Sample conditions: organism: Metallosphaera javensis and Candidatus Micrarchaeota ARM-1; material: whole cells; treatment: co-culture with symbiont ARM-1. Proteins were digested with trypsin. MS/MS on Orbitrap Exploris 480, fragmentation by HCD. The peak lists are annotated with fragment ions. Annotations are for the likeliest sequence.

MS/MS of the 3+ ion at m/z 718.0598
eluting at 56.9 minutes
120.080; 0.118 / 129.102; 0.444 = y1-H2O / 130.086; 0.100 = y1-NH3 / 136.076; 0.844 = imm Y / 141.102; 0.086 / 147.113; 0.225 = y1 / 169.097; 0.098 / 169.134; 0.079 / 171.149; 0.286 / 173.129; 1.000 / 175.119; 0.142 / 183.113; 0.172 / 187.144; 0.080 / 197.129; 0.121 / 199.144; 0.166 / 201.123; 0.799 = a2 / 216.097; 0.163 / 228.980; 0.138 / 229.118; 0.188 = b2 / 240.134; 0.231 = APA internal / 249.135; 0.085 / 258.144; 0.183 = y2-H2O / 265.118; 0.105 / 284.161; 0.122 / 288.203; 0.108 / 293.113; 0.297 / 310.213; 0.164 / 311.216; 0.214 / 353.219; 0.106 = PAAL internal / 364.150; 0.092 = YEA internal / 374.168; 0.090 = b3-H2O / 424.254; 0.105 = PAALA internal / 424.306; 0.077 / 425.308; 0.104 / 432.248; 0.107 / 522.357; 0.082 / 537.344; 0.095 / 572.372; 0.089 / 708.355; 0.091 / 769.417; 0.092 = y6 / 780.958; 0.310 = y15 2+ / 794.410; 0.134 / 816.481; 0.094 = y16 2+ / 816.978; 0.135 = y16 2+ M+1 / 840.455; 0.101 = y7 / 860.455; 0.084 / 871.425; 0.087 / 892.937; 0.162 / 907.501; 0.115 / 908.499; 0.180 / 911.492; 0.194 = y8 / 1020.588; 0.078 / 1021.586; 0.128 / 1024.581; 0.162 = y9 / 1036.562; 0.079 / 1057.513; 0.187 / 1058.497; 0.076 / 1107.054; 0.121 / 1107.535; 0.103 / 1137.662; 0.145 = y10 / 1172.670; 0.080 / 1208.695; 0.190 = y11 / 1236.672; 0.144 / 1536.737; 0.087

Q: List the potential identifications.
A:
- EVYEAPAALALIAAHKDLEK (confident)

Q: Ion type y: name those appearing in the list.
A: y1, y6, y7, y8, y9, y10, y11, y15 and y16.

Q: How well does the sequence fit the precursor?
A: The deviation from the calculated m/z of 718.0598 is 0.0 ppm.

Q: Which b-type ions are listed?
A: b2.

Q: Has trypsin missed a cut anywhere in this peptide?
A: 1, on the C-terminal side of K16.